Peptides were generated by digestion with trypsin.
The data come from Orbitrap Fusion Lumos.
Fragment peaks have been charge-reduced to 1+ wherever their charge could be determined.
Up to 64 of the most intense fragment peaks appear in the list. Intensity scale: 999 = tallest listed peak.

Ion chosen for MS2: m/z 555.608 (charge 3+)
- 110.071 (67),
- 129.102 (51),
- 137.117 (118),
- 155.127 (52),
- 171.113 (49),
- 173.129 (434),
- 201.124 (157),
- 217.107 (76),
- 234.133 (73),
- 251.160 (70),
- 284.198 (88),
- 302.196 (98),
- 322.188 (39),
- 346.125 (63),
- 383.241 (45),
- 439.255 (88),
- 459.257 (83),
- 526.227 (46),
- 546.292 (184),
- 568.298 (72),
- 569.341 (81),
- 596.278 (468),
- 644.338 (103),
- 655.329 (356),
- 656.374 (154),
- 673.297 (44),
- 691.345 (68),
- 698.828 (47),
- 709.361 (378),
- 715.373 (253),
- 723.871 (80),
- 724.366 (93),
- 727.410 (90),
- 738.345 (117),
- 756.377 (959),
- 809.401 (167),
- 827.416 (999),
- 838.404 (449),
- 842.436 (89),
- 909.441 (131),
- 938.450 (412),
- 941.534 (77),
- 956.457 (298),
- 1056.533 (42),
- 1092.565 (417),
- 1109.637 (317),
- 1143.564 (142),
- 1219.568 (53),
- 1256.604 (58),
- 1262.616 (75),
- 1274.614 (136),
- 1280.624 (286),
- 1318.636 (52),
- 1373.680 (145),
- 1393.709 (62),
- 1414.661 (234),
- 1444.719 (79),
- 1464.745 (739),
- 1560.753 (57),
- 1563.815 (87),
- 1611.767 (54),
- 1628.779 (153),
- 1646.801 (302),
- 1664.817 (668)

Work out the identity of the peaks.
155.127: y1, 302.196: y2, 439.255: y3, 568.298: y4, 655.329: y5, 756.377: y6, 827.416: y7, 956.457: y8, 1414.661: y12, 251.160: b2, 596.278: b5, 709.361: b6, 838.404: b7, 909.441: b8, 137.117: y1-H2O, 809.401: y7-H2O, 938.450: y8-H2O, 698.828: y12-H2O 2+, 234.133: b2-NH3, 691.345: b6-H2O, 1664.817: prec, 346.125: int TED, 110.071: immonium H

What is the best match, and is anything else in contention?
NK(+8)TEDLEATSEHFK(+8) (confident, 99%)

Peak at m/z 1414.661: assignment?
The annotation at m/z 1414.661 is y12, which stands for the last 12 residues (TEDLEATSEHFK), charge 1+.